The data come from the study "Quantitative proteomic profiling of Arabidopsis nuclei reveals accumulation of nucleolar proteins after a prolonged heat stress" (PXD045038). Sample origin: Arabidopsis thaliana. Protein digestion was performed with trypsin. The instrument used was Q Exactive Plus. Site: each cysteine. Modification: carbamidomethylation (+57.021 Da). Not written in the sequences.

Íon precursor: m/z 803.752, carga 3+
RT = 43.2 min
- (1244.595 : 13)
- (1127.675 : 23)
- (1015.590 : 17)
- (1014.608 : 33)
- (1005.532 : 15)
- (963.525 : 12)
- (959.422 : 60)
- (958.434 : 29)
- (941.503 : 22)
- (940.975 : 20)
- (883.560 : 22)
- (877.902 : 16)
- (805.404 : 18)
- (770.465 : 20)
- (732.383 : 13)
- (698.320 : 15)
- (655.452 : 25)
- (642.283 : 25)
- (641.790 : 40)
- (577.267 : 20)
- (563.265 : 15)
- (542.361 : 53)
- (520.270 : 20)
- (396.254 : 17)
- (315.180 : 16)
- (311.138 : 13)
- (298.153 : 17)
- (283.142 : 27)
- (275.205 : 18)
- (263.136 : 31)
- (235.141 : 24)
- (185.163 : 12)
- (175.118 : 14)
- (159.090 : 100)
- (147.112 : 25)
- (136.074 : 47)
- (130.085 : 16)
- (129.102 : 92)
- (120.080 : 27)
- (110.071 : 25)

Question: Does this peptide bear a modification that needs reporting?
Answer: No, none to report.

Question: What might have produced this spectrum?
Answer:
1) VDWKETAEGHEIMLDIPGLKK (prob. 99%)

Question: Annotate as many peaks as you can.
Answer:
y1+ +K: 147.112
y2+ +K: 275.205
y5+ +PGL: 542.361
y6+ +I: 655.452
y7+ +D: 770.465
y8+ +L: 883.560
y9+ +M: 1014.608
y10+ +I: 1127.675
y17++: 940.975
y19+++ +WK: 732.383
b10++: 577.267
b11++ +E: 641.790
b12++ +I: 698.320
b15++ +MLD: 877.902
y1-H2O+: 129.102
y1-NH3+: 130.085
WK internal: 315.180
immonium H: 110.071
immonium W: 159.090